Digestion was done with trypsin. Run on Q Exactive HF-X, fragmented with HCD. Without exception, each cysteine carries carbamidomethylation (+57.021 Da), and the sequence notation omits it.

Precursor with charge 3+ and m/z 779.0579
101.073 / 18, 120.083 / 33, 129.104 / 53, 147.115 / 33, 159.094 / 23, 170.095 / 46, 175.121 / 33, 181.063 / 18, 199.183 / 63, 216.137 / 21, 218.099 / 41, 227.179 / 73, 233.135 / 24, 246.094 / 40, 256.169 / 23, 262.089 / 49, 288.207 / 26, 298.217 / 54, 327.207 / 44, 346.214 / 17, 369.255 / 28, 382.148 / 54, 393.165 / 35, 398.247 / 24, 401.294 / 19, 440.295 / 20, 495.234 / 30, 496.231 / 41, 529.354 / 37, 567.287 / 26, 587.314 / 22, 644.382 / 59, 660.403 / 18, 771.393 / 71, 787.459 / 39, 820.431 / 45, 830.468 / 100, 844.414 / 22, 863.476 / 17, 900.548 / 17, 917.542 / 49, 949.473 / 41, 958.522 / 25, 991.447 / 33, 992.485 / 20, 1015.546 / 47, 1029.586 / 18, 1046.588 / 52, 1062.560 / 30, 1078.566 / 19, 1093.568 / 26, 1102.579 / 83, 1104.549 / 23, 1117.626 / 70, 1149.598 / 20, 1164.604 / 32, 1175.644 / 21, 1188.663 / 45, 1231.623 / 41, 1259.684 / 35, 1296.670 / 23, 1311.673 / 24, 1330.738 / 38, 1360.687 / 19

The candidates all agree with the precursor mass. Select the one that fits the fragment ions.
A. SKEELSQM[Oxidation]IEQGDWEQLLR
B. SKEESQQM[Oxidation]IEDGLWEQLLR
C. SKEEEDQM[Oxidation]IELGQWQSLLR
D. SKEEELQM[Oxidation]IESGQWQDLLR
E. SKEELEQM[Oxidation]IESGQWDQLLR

Answer: E (SKEELEQM[Oxidation]IESGQWDQLLR).

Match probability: 99%
Interpreted peaks:
  101.073 Q immonium
  159.094 W immonium
  175.121 y1
  216.137 b2
  288.207 y2
  401.294 y3
  496.231 b8(2+)
  529.354 y4
  587.314 b5
  644.382 y5
  830.468 y6
  844.414 b7
  958.522 y7
  991.447 b8
  1015.546 y8
  1102.579 y9
  1104.549 b9
  1231.623 y10